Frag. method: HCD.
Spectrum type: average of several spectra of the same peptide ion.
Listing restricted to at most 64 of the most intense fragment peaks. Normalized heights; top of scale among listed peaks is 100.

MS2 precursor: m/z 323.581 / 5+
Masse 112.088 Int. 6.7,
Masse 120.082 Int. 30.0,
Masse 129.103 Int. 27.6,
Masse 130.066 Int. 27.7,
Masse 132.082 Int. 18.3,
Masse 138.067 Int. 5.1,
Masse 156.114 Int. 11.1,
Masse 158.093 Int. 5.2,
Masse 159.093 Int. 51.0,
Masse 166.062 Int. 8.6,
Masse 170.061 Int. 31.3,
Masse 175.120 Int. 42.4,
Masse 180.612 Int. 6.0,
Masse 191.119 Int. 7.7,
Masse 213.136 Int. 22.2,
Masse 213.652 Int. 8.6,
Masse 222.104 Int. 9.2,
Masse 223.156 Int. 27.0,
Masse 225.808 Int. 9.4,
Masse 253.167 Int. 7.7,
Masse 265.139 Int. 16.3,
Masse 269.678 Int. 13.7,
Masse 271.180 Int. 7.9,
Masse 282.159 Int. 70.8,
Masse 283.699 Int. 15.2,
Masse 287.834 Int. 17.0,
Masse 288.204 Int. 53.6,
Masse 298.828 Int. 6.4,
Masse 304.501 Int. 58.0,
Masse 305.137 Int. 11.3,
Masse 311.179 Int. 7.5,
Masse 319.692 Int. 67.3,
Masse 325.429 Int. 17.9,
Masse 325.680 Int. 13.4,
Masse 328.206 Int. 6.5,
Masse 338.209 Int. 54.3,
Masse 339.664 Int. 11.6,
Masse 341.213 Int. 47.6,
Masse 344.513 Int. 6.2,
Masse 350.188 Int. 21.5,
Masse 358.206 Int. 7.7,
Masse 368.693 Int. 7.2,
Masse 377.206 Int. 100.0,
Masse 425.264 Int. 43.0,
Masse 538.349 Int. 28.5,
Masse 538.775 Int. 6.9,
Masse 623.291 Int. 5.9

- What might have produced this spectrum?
  IRRPDDWHLHLR (confidence 99%)

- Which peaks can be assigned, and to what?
  112.088  Imm-R-NH3
158.093  y1-NH3
159.093  Imm-W
175.120  y1
213.136  y3++
213.652  b3++
225.808  y5+++
253.167  b2-NH3
269.678  y4++
271.180  y2-NH3
287.834  y6+++
288.204  y2
311.179  b5-NH3++
319.692  b5++
338.209  y5++
368.693  b6-NH3++
377.206  b6++
425.264  y3
538.349  y4
538.775  b8++

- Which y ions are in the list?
  y1, y2, y3, y4, y5 and y6.

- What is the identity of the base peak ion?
  The ion at m/z 377.206 is b6++, corresponding to the first 6 residues (IRRPDD), charge 2+.

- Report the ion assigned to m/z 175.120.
  Identity of m/z 175.120: y1 - the last residue (R), charge 1+.